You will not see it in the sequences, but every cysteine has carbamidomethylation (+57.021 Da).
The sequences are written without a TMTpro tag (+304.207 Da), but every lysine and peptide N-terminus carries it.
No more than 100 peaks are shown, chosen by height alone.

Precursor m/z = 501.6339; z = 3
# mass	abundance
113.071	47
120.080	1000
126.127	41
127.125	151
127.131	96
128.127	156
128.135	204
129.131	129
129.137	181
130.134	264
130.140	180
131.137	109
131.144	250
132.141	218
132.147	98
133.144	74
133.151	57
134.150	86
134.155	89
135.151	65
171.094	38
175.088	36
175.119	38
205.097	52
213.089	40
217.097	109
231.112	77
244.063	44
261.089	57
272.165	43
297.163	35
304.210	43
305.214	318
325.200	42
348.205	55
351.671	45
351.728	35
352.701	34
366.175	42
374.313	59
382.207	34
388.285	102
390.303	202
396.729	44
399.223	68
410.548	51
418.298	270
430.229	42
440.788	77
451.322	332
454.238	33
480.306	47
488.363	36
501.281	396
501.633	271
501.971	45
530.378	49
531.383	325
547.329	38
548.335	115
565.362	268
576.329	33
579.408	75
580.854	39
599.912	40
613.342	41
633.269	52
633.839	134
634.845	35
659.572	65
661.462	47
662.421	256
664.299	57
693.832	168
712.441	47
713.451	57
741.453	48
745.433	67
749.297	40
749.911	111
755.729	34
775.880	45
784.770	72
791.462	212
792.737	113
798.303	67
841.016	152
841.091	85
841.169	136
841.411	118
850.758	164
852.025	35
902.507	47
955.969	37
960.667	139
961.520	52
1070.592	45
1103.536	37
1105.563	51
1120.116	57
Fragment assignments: 451.322 -> y1, 565.362 -> y2, 712.441 -> y3, 418.298 -> b1, 531.383 -> b2, 662.421 -> b3, 791.462 -> b4, 548.335 -> y2-NH3, 348.205 -> y3-NH3(2+), 390.303 -> a1, 501.633 -> precursor(3+), 120.080 -> Imm-F, 305.214 -> tag ion, 126.127 -> reporter ion, 127.125 -> reporter ion, 127.131 -> reporter ion, 128.127 -> reporter ion, 128.135 -> reporter ion, 129.131 -> reporter ion, 129.137 -> reporter ion, 130.134 -> reporter ion, 130.140 -> reporter ion, 131.137 -> reporter ion, 131.144 -> reporter ion, 132.141 -> reporter ion, 132.147 -> reporter ion, 133.144 -> reporter ion, 133.151 -> reporter ion, 134.150 -> reporter ion, 134.155 -> reporter ion, 135.151 -> reporter ion, 501.971 -> precursor(3+) 13C
Peptide: ILMEFNK
Probability: 95%
PTMs: only the fixed ones
Share of listed intensity explained: 58%
Bonds covered: 6 of 6
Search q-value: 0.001
Source protein: Structural maintenance of chromosomes protein 3 (SMC3, Q9UQE7)
Organism: Homo sapiens
Stretches of unproven order: none

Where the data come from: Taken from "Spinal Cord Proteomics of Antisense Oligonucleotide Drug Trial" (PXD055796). The origin of the sample is Homo sapiens. Sample conditions: run type: fraction series; material: spinal cord tissue; extract: high-pH reversed-phase peptide fraction; fraction: 24. Protease: trypsin. MS instrument: Orbitrap Astral | fragmentation: HCD.